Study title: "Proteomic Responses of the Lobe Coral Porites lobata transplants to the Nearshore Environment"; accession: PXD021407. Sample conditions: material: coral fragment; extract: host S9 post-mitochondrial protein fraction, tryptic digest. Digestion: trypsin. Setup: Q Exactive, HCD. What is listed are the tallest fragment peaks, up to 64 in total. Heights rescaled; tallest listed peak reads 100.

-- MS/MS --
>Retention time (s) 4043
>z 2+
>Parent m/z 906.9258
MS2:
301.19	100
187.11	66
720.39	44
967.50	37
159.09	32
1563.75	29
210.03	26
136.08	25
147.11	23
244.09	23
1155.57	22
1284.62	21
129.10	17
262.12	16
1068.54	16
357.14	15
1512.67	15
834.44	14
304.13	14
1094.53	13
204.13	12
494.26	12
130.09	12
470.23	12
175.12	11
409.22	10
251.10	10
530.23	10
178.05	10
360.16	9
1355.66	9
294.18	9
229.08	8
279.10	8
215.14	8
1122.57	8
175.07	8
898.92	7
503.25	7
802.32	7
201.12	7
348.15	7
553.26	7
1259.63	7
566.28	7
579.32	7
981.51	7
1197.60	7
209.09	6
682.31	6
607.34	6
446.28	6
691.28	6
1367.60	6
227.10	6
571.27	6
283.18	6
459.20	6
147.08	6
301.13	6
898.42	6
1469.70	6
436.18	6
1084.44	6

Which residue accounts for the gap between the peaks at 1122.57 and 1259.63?
The spacing of 137.06 matches histidine (H), whose residue mass is 137.06.

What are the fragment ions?
mz,ion
301.19,y3
187.11,y2-17
136.08,imm Y
147.11,y1
129.10,y1-18
357.14,int(SDPG)
1512.67,b13
204.13,y2
130.09,y1-17
251.10,a2
279.10,b2
1122.57,y10
503.25,y5
1259.63,y11
691.28,b6
283.18,y3-18
1084.44,b9

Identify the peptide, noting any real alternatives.
#1 DYFGAHTYELLSDPGK 0.99

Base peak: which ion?
m/z 301.19, ion y3, the last 3 residues (PGK), charge 1+.

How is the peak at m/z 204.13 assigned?
The m/z 204.13 peak is y2, meaning the last 2 residues (GK), charge 1+.